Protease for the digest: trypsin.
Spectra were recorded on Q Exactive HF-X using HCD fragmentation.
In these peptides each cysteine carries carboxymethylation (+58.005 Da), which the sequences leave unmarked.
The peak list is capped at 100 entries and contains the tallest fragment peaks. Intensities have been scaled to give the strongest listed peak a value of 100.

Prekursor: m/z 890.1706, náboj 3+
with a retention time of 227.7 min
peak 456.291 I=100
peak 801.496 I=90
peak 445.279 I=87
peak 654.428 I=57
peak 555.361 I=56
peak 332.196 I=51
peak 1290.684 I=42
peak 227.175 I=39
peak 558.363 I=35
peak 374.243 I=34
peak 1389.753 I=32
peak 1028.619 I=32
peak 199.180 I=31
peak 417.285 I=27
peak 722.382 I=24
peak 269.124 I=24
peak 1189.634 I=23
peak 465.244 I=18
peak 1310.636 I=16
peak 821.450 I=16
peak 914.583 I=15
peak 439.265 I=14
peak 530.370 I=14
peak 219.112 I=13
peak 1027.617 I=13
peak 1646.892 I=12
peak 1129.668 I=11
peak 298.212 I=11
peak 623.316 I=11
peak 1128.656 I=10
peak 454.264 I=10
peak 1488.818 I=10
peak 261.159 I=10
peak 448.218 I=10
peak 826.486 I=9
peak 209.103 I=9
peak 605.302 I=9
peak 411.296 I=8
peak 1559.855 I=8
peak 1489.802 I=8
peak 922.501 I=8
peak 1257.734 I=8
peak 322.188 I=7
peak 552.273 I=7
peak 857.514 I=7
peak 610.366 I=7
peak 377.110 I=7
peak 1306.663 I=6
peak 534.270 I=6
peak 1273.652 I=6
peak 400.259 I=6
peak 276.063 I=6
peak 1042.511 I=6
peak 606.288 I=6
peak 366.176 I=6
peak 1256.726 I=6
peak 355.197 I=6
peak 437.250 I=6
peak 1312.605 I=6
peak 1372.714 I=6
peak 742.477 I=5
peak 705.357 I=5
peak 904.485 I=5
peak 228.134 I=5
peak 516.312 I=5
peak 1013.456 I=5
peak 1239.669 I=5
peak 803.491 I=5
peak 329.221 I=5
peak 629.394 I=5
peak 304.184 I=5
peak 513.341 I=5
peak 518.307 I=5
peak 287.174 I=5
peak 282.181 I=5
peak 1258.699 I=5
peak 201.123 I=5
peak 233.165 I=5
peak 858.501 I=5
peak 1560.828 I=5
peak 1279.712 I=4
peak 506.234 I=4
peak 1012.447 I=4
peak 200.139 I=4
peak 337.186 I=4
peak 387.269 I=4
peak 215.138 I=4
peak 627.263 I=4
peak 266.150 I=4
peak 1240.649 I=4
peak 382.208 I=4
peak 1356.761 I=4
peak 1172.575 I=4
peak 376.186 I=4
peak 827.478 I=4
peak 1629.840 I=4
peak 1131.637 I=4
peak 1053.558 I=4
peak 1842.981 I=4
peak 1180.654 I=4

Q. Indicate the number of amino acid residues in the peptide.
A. Residue count: 25.

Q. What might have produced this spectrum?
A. IIFALPGNPVSAVVTCNLFVVPALR (prob. 0.99)

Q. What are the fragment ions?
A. 199.180 (a2+), 200.139 (int. NL-CO), 201.123 (int. VT), 219.112 (int. FA), 227.175 (b2+), 228.134 (int. NL), 233.165 (int. IF-CO), 261.159 (int. IF), 269.124 (int. PGN), 276.063 (int. CN), 282.181 (int. ALP), 332.196 (int. IFA), 355.197 (int. PVSA), 366.176 (int. PGNP), 374.243 (b3+), 377.110 (int. TCN), 382.208 (int. LPGN), 417.285 (a4+), 439.265 (y4-NH3+), 445.279 (b4+), 454.264 (int. PVSAV), 456.291 (y4+), 465.244 (int. PGNPV), 530.370 (a5+), 552.273 (int. PGNPVS), 555.361 (y5+), 558.363 (b5+), 654.428 (y6+), 801.496 (y7+), 826.486 (b8+), 914.583 (y8+), 1028.619 (y9+), 1189.634 (y10+), 1273.652 (y11-NH3+), 1290.684 (y11+), 1372.714 (y12-NH3+), 1389.753 (y12+), 1488.818 (y13+), 1559.855 (y14+), 1646.892 (y15+)
Another precursor seems to contribute: AHITLGCAADVEAVQTGLDLLEIVR/3 at m/z 889.14, with 209.103 (b2+), 322.188 (b3+), 387.269 (y3+), 516.312 (y4+), 629.394 (y5+), 742.477 (y6+), 1027.617 (y9+), 1128.656 (y10+)